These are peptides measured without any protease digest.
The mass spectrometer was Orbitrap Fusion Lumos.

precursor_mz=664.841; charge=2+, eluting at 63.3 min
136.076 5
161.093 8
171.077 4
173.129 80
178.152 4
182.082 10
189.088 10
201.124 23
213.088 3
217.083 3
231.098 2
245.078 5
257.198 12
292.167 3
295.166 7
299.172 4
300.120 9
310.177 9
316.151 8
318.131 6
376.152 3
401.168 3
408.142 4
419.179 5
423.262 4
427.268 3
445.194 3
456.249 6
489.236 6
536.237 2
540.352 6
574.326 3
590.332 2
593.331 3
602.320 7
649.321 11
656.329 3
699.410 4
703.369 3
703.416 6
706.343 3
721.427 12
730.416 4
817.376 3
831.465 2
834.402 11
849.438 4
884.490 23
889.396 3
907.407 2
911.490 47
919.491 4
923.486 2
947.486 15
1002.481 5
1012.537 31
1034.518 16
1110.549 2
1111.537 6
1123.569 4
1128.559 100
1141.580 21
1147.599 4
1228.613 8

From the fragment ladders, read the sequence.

Neutral mass 1327.667 Da (precursor m/z 664.841, 2+).

From the C-terminus, the y series, with water plus one proton (19.018) as its origin:
y1 182.082: +163.064 = Y
y2 295.166: +113.084 = L/I
y? 593.331: +298.165 = an open gap
y? 721.427: +128.096 = K
y? 884.490: +163.063 = Y
y? 1128.559: +244.069 = a gap consistent with D + E, or M(+15.99) + P
From the last y ion to the intact peptide (MH+): 200.12 = a gap consistent with L/I + S, or T + V

Beginning at a proton (1.007), read the b ions from the N-terminus:
b2 201.124: +200.117 = a gap consistent with L/I + S, or T + V
b3 316.151: +115.027 = D
b4 445.194: +129.043 = E
b? 849.438: +404.244 = an open gap
b? 1034.518: +185.080 = a gap consistent with A + N, or G + Q
b? 1147.599: +113.081 = L/I
Last b ion to whole peptide (MH+, less water): 163.07 = Y

Joining the ladders at b 849.438 and y 593.331: 113.09 = L/I

These singly charged ions give only part of the sequence: <200.117>DEYKL<185.080>LY. Any L could be I.

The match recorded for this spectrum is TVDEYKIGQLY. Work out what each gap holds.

200.117 = TV (calculated 200.116)
185.080 = GQ (calculated 185.080)
Its calculated mass is 1327.666 Da, and the precursor gives 1327.667.

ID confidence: high
Labelled peaks: 182.082 is y1; 295.166 is y2; 593.331 is y5; 721.427 is y6; 884.490 is y7; 1128.559 is y9; 201.124 is b2; 316.151 is b3; 445.194 is b4; 849.438 is b7; 1034.518 is b9; 1147.599 is b10; 1110.549 is y9-H2O; 1111.537 is y9-NH3; 173.129 is a2; 656.329 is precursor-NH3^2; 217.083 is internal DE-CO; 245.078 is internal DE; 292.167 is internal YK; 299.172 is internal IGQ; 408.142 is internal DEY; 427.268 is internal KIGQ; 536.237 is internal DEYK; 136.076 is imm(Y)
Likely co-fragmented peptide: TSETPDYLLKY (2+, m/z 665.33): 189.088 is b2; 310.177 is y2; 318.131 is b3; 419.179 is b4; 423.262 is y3; 699.410 is y5; 907.407 is b8; 911.490 is y7; 1012.537 is y8; 1141.580 is y9; 1228.613 is y10